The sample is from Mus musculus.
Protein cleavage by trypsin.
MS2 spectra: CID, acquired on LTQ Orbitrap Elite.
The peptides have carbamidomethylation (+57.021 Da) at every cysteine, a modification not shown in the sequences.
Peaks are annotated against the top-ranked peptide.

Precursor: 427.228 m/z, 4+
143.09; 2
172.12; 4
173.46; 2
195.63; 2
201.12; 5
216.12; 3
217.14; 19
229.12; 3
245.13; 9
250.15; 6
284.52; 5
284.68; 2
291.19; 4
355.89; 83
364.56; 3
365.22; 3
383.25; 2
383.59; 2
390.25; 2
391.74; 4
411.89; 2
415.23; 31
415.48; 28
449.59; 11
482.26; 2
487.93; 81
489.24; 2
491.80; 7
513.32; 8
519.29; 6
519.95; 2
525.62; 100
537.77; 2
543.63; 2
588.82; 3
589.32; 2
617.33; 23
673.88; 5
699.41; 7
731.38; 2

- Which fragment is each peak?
  390.25  y3
195.63  y3++
519.29  y4
365.22  y6++
588.82  y10++
617.33  y11++
411.89  y11+++
673.88  y12++
449.59  y12+++
731.38  y13++
487.93  y13+++
525.62  y14+++
245.13  b2
489.24  b9++
537.77  b10++
217.14  a2
201.12  internal LD-CO
229.12  internal LD

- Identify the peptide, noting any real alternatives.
  MLDIGGDKFPLESRK (prob. 99%)

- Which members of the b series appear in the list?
  b2, b9 and b10.

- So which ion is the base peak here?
  It is y14+++ at m/z 525.62: the last 14 residues (LDIGGDKFPLESRK), charge 3+.